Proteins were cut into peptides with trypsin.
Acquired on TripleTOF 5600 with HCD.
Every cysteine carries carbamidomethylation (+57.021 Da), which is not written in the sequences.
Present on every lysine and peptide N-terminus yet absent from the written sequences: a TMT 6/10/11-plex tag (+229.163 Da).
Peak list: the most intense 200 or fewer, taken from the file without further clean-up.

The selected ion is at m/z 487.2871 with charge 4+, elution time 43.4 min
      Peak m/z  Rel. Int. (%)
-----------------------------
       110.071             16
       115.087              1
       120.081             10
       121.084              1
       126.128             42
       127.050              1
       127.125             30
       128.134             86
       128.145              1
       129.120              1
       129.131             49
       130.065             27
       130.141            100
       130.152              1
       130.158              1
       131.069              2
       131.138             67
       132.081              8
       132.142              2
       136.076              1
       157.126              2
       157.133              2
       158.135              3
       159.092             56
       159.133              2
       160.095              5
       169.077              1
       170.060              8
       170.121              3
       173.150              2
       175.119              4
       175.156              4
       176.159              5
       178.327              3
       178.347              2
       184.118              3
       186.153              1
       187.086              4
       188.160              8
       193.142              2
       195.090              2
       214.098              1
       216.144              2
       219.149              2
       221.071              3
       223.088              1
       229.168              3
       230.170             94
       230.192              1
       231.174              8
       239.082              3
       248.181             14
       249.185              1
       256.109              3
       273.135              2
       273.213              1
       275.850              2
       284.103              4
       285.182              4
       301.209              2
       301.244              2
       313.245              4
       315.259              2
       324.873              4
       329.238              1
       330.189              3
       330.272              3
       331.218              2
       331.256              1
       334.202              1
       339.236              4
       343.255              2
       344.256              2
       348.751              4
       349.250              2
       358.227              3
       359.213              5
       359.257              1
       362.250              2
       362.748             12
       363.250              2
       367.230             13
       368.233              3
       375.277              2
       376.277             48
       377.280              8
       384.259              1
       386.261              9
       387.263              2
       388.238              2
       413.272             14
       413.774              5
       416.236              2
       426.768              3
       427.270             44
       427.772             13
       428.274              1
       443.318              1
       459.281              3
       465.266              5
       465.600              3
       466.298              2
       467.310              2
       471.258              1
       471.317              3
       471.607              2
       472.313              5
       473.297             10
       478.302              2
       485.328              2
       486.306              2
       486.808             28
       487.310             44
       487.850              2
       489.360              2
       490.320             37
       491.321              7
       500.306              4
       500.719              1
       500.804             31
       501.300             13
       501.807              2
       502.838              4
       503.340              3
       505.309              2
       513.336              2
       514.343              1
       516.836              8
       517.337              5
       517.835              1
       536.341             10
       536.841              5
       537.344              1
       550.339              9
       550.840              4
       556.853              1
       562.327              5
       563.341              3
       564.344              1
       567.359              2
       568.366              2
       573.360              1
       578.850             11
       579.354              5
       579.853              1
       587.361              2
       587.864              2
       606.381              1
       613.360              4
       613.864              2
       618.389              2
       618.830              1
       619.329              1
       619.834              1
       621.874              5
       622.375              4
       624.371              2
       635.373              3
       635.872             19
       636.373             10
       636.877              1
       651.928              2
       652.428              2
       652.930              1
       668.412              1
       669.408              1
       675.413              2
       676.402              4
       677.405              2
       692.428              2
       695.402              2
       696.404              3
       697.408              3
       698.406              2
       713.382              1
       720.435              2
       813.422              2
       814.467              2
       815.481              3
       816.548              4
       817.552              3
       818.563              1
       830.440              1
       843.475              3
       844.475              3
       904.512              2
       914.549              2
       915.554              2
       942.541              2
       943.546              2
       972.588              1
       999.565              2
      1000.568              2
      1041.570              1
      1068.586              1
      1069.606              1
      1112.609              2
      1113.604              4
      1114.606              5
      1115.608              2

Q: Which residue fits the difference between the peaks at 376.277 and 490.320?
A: Taking the difference yields 114.043, in agreement with asparagine (N), residue mass 114.043.

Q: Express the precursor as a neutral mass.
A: 1945.119 Da [(m/z − 1.00728) × 4].

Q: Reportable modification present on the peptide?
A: No modifications to list.

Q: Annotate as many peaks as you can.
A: 376.277 = y1, 490.320 = y2, 676.402 = y3, 367.230 = b1, 184.118 = b1 2+, 362.748 = b2 2+, 427.270 = b3 2+, 285.182 = b3 3+, 500.804 = b4 2+, 334.202 = b4 3+, 550.339 = b5 2+, 578.850 = b6 2+, 635.872 = b7 2+, 472.313 = y2-H2O, 473.297 = y2-NH3, 330.189 = y3-NH3 2+, 830.440 = y5-NH3, 339.236 = a1, 487.310 = internal-KE, 110.071 = imm H, 120.081 = imm F, 159.092 = imm W, 230.170 = intact tag, 126.128 = reporter ion, 127.125 = reporter ion, 128.134 = reporter ion, 129.131 = reporter ion, 130.141 = reporter ion, 131.138 = reporter ion, 121.084 = imm F 13C, 132.142 = reporter ion 13C, 160.095 = imm W 13C, 231.174 = intact tag 13C, 363.250 = b2 2+ 13C, 368.233 = b1 13C, 377.280 = y1 13C, 427.772 = b3 2+ 13C, 428.274 = b3 2+ 13C2, 491.321 = y2 13C, 550.840 = b5 2+ 13C, 579.354 = b6 2+ 13C, 579.853 = b6 2+ 13C2, 636.373 = b7 2+ 13C, 636.877 = b7 2+ 13C2, 677.405 = y3 13C

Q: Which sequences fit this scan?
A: HKEFVGNWNK
Reliability: 0.99

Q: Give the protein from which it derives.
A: Lactadherin (MFGE8, Q08431), residues 179 to 188.

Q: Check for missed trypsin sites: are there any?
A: Missed cleavages: 1; C-terminal to K2.

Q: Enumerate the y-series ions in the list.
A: y1, y2 and y3.

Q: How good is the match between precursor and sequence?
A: We calculate m/z 487.2858, so the error is +2.6 ppm.